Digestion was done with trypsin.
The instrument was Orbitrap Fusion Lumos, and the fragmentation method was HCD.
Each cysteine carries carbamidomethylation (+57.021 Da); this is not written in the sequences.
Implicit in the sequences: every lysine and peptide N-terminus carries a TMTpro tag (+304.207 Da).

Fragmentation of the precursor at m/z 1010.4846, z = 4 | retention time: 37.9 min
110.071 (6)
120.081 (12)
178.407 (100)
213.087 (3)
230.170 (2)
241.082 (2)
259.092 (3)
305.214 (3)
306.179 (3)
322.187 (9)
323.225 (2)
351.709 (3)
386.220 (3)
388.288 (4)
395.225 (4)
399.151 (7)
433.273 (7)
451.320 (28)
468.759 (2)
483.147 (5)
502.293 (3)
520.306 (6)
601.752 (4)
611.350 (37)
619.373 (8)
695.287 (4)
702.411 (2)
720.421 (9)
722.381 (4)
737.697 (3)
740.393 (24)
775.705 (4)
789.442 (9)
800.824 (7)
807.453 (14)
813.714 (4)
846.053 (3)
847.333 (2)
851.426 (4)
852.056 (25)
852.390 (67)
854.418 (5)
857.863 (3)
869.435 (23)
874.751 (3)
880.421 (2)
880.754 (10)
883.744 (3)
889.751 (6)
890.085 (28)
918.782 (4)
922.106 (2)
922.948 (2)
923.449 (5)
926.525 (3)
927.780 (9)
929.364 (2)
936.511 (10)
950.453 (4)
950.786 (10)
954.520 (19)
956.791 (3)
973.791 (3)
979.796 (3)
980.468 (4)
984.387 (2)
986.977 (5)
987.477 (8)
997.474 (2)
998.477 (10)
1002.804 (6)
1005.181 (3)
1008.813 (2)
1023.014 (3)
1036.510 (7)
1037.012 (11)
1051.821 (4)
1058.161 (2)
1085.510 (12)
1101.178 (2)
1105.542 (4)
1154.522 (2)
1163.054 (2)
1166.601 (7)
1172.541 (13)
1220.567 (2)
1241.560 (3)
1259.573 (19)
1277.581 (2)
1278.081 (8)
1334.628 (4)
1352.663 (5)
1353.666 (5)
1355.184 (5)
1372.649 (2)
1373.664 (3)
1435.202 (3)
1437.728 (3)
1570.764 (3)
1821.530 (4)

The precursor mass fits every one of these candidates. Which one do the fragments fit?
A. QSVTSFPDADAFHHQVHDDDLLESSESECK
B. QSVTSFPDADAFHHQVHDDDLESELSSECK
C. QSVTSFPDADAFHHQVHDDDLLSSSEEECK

Candidate C, QSVTSFPDADAFHHQVHDDDLLSSSEEECK.

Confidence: fairly confident
Annotation:
* 451.320 = y1
* 611.350 = y2
* 306.179 = y2++
* 740.393 = y3
* 869.435 = y4
* 998.477 = y5
* 1085.510 = y6
* 1172.541 = y7
* 1259.573 = y8
* 1372.649 = y9
* 433.273 = b1
* 520.306 = b2
* 619.373 = b3
* 720.421 = b4
* 807.453 = b5
* 954.520 = b6
* 1166.601 = b8
* 1352.663 = b10
* 1570.764 = b12
* 854.418 = b13++
* 922.948 = b14++
* 986.977 = b15++
* 1036.510 = b16++
* 813.714 = b19+++
* 1277.581 = b20++
* 852.056 = b20+++
* 889.751 = b21+++
* 722.381 = y3-H2O
* 851.426 = y4-H2O
* 980.468 = y5-H2O
* 1154.522 = y7-H2O
* 1241.560 = y8-H2O
* 502.293 = b2-H2O
* 702.411 = b4-H2O
* 789.442 = b5-H2O
* 936.511 = b6-H2O
* 926.525 = a6
* 213.087 = internal PD
* 241.082 = internal EE-H2O
* 259.092 = internal EE
* 399.151 = internal PDAD
* 483.147 = internal HDDD
* 110.071 = imm(H)
* 120.081 = imm(F)
* 305.214 = intact tag
* 852.390 = b20+++ isotope
* 923.449 = b14++ isotope
* 987.477 = b15++ isotope
* 1037.012 = b16++ isotope
* 1353.666 = b10 isotope
* 1373.664 = y9 isotope